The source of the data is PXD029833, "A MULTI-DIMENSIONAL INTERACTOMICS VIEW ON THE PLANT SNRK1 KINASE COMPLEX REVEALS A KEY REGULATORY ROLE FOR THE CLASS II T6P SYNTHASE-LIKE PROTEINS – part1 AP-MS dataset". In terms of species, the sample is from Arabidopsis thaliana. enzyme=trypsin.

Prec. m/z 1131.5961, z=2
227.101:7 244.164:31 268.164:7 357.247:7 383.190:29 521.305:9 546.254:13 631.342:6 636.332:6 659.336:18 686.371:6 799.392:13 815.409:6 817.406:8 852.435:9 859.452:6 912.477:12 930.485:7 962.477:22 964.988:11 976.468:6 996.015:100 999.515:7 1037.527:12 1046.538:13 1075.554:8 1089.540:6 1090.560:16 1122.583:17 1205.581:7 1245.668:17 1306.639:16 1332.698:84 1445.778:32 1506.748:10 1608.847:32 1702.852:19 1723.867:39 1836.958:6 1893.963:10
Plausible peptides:
  IGTPGLDYISLGIFEAEELPK (0.99)
Mods: none; Molecular formula: C105H164N22O33; Calculated mass: 2261.1831 Da; Intensity explained: 83%; Backbone bonds with an ion: 15 of 20; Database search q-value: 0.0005; From protein: (thale cress) hypothetical protein (At4g05400, A0A384LFU6); Observed mass: 2261.178 Da; Order not fixed by the main ion series: I1-G2, L11-G12, A16-E18, P20-K21
Peak labels:
mz,ion
244.16,y2
268.16,int PGL
357.25,y3
383.19,int PGLD
521.31,b6-H2O
546.25,int PGLDY
636.33,b7-H2O
659.34,int PGLDYI
686.37,y6
799.39,b8-H2O
815.41,y7
817.41,b8
912.48,b9-H2O
930.49,b9
962.48,y8
996.02,y18++
999.52,b10-H2O
1037.53,y19-H2O++
1046.54,y19++
1075.55,y9
1122.58,prec-H2O++
1245.67,y11
1332.70,y12
1445.78,y13
1608.85,y14
1723.87,y15
1836.96,y16
1893.96,y17